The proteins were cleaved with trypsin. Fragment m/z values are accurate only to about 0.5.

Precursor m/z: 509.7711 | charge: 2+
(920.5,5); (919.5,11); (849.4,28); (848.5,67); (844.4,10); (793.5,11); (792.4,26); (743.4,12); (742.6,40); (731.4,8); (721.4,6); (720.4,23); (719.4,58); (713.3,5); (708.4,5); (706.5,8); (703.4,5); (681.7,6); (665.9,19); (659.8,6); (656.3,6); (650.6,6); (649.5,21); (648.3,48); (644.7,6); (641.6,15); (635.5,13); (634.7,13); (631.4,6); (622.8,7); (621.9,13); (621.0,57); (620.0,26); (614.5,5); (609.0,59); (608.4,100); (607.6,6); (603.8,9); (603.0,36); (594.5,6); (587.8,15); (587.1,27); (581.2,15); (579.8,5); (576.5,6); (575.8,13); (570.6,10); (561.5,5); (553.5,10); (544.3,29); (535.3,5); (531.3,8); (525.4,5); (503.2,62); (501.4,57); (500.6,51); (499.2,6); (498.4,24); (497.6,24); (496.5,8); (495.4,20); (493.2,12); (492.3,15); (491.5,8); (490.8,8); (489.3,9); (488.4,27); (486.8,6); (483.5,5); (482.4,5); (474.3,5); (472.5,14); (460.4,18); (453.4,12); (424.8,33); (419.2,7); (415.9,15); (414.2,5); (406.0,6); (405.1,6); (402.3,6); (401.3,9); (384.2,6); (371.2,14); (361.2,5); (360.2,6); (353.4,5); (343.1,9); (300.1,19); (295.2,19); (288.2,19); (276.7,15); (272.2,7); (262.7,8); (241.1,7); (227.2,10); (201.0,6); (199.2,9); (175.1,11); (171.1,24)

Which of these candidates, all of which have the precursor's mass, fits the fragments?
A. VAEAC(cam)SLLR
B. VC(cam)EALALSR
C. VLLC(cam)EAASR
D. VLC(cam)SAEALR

A: VAEAC(cam)SLLR. Compare the matched b and y ions: 17 for A, 5 for B, 4 for C and 9 for D.

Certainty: firm, 99%
Annotated peaks:
| m/z | ion |
|---|---|
| 171.1 | b2+ |
| 175.1 | y1+ |
| 272.2 | a3+ |
| 288.2 | y2+ |
| 300.1 | b3+ |
| 360.2 | y6++ |
| 371.2 | b4+ |
| 384.2 | y3-NH3+ |
| 401.3 | y3+ |
| 424.8 | y7++ |
| 460.4 | y8++ |
| 488.4 | y4+ |
| 489.3 | y4+ isotope |
| 500.6 | precursor-H2O++ |
| 531.3 | b5+ |
| 631.4 | y5-NH3+ |
| 648.3 | y5+ |
| 649.5 | y5+ isotope |
| 703.4 | a7+ |
| 713.3 | b7-H2O+ |
| 719.4 | y6+ |
| 720.4 | y6+ isotope |
| 731.4 | b7+ |
| 844.4 | b8+ |
| 848.5 | y7+ |
| 849.4 | y7+ isotope |
| 919.5 | y8+ |
| 920.5 | y8+ isotope |